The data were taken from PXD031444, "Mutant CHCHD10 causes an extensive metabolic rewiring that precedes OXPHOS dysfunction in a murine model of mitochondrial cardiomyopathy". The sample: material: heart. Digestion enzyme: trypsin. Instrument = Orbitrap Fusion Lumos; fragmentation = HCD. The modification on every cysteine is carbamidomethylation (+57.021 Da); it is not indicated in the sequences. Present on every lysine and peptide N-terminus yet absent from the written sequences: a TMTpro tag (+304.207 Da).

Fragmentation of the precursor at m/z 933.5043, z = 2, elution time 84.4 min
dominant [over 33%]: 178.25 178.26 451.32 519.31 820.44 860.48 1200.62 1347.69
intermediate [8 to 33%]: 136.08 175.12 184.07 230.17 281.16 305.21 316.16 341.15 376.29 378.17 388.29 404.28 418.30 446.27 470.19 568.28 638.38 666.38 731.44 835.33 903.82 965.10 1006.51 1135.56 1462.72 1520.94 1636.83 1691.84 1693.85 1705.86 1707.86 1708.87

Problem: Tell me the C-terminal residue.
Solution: R = arginine.

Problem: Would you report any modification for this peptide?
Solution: Yes; deamidation on Q7.

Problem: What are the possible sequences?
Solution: VDFPQDQ[Deamidated]LATLTGR
Chance of being right: 99%
Next best: none found

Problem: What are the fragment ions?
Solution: y1 (175.12), intact tag (305.21), y3-NH3 (316.16), PQD internal (341.15), a1 (376.29), b1 (404.28), y4 (446.27), PQDQ[Deamidated] internal (470.19), b2 (519.31), a3 (638.38), b3 (666.38), y7 (731.44), y8 (860.48), b6 (1006.51), b7 (1135.56), y11 (1200.62), y12 (1347.69), y13 (1462.72)